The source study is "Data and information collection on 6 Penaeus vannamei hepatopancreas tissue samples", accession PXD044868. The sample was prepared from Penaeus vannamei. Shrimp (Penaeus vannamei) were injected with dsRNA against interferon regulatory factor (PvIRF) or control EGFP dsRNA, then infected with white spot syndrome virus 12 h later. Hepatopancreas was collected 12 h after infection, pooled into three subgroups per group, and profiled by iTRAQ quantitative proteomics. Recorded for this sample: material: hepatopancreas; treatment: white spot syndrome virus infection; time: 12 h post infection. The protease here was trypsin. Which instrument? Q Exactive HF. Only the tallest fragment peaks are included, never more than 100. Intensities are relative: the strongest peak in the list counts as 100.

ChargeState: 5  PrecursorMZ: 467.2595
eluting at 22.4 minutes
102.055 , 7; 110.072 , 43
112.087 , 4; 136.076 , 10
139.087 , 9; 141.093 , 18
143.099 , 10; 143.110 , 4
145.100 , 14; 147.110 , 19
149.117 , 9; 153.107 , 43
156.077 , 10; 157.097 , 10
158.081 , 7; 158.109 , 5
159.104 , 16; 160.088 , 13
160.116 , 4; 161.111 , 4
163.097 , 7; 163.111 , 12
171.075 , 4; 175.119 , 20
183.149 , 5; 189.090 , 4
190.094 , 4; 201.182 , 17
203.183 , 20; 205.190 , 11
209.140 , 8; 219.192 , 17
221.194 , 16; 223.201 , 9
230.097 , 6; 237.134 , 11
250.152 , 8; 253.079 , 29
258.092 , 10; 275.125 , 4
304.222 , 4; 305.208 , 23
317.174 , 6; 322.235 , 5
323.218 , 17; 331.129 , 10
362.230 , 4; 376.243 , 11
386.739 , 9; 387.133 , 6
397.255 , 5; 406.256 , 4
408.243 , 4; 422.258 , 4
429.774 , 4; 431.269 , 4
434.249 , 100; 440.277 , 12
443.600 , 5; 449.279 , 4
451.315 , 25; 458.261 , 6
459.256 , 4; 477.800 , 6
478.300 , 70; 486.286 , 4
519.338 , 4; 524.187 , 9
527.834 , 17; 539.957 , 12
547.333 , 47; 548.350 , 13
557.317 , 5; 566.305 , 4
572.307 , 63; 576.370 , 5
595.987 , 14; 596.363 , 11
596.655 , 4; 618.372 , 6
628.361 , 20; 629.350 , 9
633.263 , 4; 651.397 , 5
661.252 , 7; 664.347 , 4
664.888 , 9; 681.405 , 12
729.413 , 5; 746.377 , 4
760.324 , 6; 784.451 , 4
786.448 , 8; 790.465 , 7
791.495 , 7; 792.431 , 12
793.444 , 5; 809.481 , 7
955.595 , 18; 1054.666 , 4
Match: (+304.21)-EIAPC(+57.02)EHHVPGPRPK(+304.21)
Confidence: 99%
PTMs: an iTRAQ 8-plex tag on the N-terminus, carbamidomethylation on C5 and an iTRAQ 8-plex tag on K15
Calculated monoisotopic mass: 2331.2731 Da
Explained intensity: 40%
Backbone bonds with an ion: 11 of 14
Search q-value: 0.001
Neutral mass: 2331.261 Da
Peptide ends: one end was not made by the enzyme
Fragment ions:
* 102.055 = Imm-E
* 110.072 = Imm-H
* 112.087 = Imm-R-NH3
* 387.133 = internal-PC(+57.02)E
* 406.256 = a1
* 429.774 = y5++
* 434.249 = b1
* 443.600 = y9+++
* 451.315 = y1
* 478.300 = y6++
* 519.338 = a2
* 524.187 = internal-PC(+57.02)EH
* 527.834 = y7++
* 539.957 = y11+++
* 547.333 = b2
* 572.307 = y12+++
* 595.987 = y13+++
* 596.363 = y8++
* 618.372 = b3
* 664.888 = y9++
* 729.413 = y10++
* 955.595 = y6
* 1054.666 = y7